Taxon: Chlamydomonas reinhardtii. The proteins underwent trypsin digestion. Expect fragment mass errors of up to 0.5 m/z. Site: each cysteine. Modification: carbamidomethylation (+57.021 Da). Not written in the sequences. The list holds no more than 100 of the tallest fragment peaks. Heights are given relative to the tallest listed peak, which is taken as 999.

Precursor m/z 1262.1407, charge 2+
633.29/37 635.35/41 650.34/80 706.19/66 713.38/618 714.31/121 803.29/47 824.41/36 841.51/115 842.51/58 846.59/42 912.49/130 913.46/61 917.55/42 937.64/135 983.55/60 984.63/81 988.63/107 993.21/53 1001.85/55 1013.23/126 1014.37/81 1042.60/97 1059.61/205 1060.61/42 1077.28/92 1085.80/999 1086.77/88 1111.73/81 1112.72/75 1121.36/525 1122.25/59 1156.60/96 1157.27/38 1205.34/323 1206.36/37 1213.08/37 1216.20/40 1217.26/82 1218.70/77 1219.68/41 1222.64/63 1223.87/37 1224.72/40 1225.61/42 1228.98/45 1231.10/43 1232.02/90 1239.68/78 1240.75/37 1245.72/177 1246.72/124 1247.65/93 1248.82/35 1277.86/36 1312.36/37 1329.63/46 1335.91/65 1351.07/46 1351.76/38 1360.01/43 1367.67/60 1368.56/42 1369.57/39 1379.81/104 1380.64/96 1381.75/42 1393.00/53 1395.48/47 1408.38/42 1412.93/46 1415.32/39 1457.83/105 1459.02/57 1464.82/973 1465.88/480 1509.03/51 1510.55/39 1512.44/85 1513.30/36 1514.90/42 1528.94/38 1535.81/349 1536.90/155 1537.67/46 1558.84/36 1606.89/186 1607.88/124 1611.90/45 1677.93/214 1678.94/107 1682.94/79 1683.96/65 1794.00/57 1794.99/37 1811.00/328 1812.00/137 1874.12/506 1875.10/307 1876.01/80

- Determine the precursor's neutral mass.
  2522.267 Da, the result of (m/z minus 1.00728) times 2.

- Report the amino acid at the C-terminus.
  The residue is arginine (R).

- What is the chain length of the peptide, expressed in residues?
  A total of 26 residues.

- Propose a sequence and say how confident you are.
  - NPAAPAQPVAAAPQQQAAQPQQAGGR (confidence 99%)

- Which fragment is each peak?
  [(633.29, "b7-17"), (650.34, "b7"), (713.38, "y7"), (714.31, "y7 M+1"), (824.41, "y8-17"), (841.51, "y8"), (842.51, "y8 M+1"), (846.59, "b9"), (912.49, "y9"), (913.46, "y9 M+1"), (917.55, "b10"), (937.64, "y19^2+"), (983.55, "y10"), (988.63, "b11"), (1042.60, "b12-17"), (1059.61, "b12"), (1060.61, "b12 M+1"), (1085.80, "y22^2+"), (1111.73, "y11"), (1121.36, "y23^2+"), (1156.60, "b13"), (1205.34, "y25^2+"), (1222.64, "y12-17"), (1239.68, "y12"), (1240.75, "y12 M+1"), (1367.67, "y13"), (1368.56, "y13 M+1"), (1412.93, "b15"), (1464.82, "y14"), (1465.88, "y14 M+1"), (1535.81, "y15"), (1536.90, "y15 M+1"), (1606.89, "y16"), (1607.88, "y16 M+1"), (1611.90, "b17"), (1677.93, "y17"), (1678.94, "y17 M+1"), (1682.94, "b18"), (1683.96, "b18 M+1"), (1794.00, "b19-17"), (1794.99, "b19-17 M+1"), (1811.00, "b19"), (1812.00, "b19 M+1"), (1874.12, "y19"), (1875.10, "y19 M+1")]

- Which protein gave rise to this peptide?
  ATP-dependent RNA helicase (CHLRE_16g661900v5, A0A2K3CTK9), residues 618 to 643.